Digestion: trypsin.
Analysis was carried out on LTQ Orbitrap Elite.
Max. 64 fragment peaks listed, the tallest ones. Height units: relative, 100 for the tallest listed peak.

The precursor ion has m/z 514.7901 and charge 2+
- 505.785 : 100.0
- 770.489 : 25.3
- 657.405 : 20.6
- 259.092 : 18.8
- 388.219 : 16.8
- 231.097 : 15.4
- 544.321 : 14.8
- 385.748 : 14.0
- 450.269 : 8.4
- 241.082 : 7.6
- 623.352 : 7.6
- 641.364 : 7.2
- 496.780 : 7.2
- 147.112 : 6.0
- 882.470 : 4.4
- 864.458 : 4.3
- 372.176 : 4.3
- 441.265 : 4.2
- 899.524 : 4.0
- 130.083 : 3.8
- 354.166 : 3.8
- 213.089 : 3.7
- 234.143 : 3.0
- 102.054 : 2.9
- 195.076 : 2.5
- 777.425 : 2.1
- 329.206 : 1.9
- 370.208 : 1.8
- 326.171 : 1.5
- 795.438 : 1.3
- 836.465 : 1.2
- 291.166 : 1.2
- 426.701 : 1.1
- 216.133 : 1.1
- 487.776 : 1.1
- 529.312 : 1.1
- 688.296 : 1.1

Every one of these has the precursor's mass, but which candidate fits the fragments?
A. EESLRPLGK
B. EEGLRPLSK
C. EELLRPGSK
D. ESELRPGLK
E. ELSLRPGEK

Best fit: C

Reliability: almost certain
Identified fragments:
  147.112 y(1)
  234.143 y(2)
  291.166 y(3)
  388.219 y(4)
  544.321 y(5)
  657.405 y(6)
  329.206 y(6)²⁺
  770.489 y(7)
  385.748 y(7)²⁺
  899.524 y(8)
  450.269 y(8)²⁺
  259.092 b(2)
  372.176 b(3)
  641.364 b(5)
  795.438 b(7)
  882.470 b(8)
  216.133 y(2)-H2O
  370.208 y(4)-H2O
  441.265 y(8)-H2O²⁺
  241.082 b(2)-H2O
  354.166 b(3)-H2O
  623.352 b(5)-H2O
  777.425 b(7)-H2O
  864.458 b(8)-H2O
  102.054 a(1)
  231.097 a(2)
  505.785 prec-H2O²⁺